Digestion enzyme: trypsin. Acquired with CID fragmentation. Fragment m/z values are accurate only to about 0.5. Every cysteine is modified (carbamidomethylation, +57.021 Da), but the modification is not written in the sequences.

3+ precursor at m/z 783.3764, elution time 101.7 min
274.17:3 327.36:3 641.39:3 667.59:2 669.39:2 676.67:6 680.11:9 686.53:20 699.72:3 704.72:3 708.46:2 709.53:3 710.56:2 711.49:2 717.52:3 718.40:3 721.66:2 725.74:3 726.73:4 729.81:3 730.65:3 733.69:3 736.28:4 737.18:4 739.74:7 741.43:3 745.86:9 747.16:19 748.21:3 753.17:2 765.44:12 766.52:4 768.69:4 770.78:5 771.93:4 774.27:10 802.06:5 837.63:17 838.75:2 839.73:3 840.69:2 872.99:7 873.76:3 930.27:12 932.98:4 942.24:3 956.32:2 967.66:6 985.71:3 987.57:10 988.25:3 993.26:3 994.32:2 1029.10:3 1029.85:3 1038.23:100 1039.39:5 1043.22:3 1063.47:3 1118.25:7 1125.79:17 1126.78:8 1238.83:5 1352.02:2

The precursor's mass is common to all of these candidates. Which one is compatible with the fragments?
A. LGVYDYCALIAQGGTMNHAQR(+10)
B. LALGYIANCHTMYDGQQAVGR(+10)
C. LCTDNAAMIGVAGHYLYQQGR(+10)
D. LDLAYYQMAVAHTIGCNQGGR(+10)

Select C (LCTDNAAMIGVAGHYLYQQGR(+10)).

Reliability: high
Assignments:
774.27  y6
680.11  y12^2+
802.06  y14^2+ +MI
837.63  y15^2+ +A
872.99  y16^2+ +A
930.27  y17^2+ +N
987.57  y18^2+ +D
1038.23  y19^2+ +T
1118.25  y20^2+ +C
745.86  y20^3+
274.17  b2 +LC
686.53  y19-H2O^3+